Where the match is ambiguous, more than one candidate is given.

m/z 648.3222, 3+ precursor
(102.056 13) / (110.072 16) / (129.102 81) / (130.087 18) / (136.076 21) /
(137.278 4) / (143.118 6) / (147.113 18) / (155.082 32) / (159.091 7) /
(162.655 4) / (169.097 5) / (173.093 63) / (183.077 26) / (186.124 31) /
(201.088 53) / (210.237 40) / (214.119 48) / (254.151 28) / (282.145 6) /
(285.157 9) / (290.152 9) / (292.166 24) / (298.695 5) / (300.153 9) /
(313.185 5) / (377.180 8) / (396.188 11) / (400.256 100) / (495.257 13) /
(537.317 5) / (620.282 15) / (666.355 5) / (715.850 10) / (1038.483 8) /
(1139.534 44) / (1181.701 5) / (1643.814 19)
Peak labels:
- 147.113: y1 +K
- 400.256: y4 +PGV
- 537.317: y5 +H
- 666.355: y6 +E
- 1038.483: y9 +DEQ
- 1139.534: y10 +T
- 715.850: y12++ +YK
- 1643.814: y14 +NV
- 201.088: b2 +EA
- 300.153: b3 +V
- 129.102: y1-H2O
- 130.087: y1-NH3
- 183.077: b2-H2O
- 282.145: b3-H2O
- 396.188: b4-H2O
- 495.257: b5-H2O
- 102.056: a1
- 173.093: a2
- 155.082: internal PG
- 186.124: internal VN-CO
- 214.119: internal VN
- 254.151: internal PGV
- 285.157: internal AVN
- 292.166: internal YK
- 377.180: internal NVY
- 110.072: imm(H)
- 136.076: imm(Y)
Candidates, best first:
- EAVNVYKTDEQEHPGVK, probability 99%
Modifications: none
Elemental formula: C84H131N23O30
Calculated mass: 1941.9432 Da
Share of listed intensity explained: 87%
Bonds covered: 9 of 16
From protein: Sulfate adenylyltransferase (sat, O34764)
Location: 119-135
Taxon: Bacillus subtilis
Precursor neutral mass: 1941.945 Da

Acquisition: Biological source: Bacillus subtilis subsp. subtilis str. 168. The sample: strain: 168. Proteins were digested with trypsin. The mass spectrometer was Q Exactive.